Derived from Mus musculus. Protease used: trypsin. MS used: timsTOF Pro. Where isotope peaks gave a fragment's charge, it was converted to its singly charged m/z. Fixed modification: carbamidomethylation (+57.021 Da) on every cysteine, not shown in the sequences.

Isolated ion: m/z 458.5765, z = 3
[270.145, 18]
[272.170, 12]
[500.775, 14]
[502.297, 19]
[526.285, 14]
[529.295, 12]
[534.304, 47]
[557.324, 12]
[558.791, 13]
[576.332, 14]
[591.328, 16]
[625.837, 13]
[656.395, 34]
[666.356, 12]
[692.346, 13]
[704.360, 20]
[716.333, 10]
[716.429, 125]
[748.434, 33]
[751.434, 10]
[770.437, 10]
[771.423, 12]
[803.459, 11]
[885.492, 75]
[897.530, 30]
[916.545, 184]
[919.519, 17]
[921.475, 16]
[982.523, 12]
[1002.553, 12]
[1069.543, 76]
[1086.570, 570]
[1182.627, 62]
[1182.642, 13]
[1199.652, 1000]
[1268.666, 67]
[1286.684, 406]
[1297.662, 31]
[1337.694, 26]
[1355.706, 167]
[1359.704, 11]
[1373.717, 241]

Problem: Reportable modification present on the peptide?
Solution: Yes, record hydroxyisobutyrylation on K7.

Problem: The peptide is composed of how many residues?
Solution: Number of residues: 11.

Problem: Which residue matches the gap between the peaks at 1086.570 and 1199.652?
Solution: The gap amounts to 113.082; the matching residue is leucine or isoleucine (L/I) at residue mass 113.084.

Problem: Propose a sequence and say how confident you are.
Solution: SSLSNHK(hib)YVPR
Conf.: probable, 90%

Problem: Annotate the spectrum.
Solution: y2 at 272.170, y4 at 534.304, y5 at 748.434, y6 at 885.492, y8 at 1086.570, y9 at 1199.652, y10 at 1286.684, y8-NH3 at 1069.543, y9-NH3 at 1182.627, y9-H2O^2 at 591.328, y10-H2O at 1268.666, b3-H2O at 270.145, p at 1373.717

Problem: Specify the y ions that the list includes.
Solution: y2, y4, y5, y6, y8, y9 and y10.

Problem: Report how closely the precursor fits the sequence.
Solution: A theoretical m/z of 458.5772 puts the error at -1.6 ppm.